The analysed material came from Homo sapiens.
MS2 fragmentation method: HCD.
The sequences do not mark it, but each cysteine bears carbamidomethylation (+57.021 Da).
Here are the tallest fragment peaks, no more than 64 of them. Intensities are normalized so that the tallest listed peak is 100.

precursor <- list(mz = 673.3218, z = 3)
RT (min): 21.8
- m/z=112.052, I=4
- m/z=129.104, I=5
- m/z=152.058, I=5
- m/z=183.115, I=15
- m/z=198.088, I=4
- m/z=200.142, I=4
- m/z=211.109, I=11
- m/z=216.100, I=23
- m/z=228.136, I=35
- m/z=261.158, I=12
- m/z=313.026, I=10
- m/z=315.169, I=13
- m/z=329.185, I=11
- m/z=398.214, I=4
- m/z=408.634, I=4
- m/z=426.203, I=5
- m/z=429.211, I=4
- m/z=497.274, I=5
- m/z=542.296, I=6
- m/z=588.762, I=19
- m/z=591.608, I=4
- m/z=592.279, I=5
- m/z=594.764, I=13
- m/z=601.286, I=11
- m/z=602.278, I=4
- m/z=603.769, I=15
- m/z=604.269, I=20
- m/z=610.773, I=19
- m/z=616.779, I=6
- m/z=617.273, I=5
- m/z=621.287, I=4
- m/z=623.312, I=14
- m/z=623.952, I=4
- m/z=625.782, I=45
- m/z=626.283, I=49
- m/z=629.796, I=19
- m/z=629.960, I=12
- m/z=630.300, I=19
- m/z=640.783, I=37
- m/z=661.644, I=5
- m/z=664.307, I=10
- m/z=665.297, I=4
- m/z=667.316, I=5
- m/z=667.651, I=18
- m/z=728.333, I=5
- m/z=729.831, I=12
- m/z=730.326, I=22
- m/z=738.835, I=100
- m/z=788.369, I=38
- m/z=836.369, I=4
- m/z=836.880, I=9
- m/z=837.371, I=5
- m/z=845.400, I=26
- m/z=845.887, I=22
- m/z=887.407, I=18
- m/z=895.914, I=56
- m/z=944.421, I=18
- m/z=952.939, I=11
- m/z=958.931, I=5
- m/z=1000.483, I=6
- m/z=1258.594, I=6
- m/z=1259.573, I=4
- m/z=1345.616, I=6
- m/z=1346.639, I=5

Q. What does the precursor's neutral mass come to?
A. First m/z − 1.00728, then × 3: 2016.944 Da.

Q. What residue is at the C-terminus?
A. The residue is lysine (K).

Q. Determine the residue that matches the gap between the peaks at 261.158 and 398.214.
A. Difference 137.056, in line with histidine (H) (residue mass 137.059).

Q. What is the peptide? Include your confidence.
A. LNTNVMSGSNGSKENSHNK
Confidence: very high

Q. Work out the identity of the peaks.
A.
738.835: y14++
895.914: y17++
788.369: y15++
228.136: b2
845.400: y16++
216.100: internal NT
730.326: y14-NH3++
630.300: y12++ 13C
629.796: y12++
944.421: y18-NH3++
667.651: precursor-NH3+++
887.407: b9-NH3
315.169: internal TNV
261.158: y2
729.831: y14-H2O++
329.185: b3
211.109: b2-NH3
952.939: y18++
601.286: y11++
664.307: y13-H2O++
836.880: y16-NH3++
1345.616: y13
1000.483: y9
1258.594: y12
542.296: b5
592.279: y11-H2O++
728.333: y6
667.316: precursor-H2O+++
129.104: y1-H2O
426.203: b4-NH3
398.214: y3
621.287: y12-NH3++
200.142: a2
198.088: internal NT-H2O
429.211: internal NTNV